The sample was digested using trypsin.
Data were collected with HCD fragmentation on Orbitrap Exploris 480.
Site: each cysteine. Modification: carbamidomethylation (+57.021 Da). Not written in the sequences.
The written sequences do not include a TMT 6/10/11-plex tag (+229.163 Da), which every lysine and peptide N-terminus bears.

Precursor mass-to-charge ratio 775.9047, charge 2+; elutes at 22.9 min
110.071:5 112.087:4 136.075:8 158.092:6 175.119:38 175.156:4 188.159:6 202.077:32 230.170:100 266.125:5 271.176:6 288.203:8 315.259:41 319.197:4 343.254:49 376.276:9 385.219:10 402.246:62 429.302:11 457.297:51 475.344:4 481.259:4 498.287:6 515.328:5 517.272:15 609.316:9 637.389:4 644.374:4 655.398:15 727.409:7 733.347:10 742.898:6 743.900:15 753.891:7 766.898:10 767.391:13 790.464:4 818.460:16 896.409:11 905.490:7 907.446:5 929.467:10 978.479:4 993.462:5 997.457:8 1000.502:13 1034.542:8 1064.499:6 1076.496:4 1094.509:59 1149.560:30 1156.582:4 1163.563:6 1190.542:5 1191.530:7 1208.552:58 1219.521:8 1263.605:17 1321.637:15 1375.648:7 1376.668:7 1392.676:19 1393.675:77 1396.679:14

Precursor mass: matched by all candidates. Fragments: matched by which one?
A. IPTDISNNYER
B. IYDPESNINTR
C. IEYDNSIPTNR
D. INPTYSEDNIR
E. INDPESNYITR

Answer D: INPTYSEDNIR.

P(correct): 0.99
Fragment matches: cleaved tag at 230.170, y3 at 402.246, y9 at 1094.509, y10 at 1208.552, b2 at 457.297, b1 at 343.254, a1 at 315.259, y1 at 175.119, b8 at 1149.560, b9 at 1263.605, b5 at 818.460, y4 at 517.272, b4 at 655.398, prec-NH3²⁺ at 767.391, y7 at 896.409, a2 at 429.302, y3-NH3 at 385.219, prec-H2O²⁺ at 766.898, y6 at 733.347, y2 at 288.203, immonium Y at 136.075, y8 at 997.457, b7 at 1034.542, y10-NH3 at 1191.530, b6 at 905.490, y1-NH3 at 158.092, y2-NH3 at 271.176, y10-H2O at 1190.542, b4-H2O at 637.389, a5 at 790.464, y9-H2O at 1076.496, immonium R-NH3 at 112.087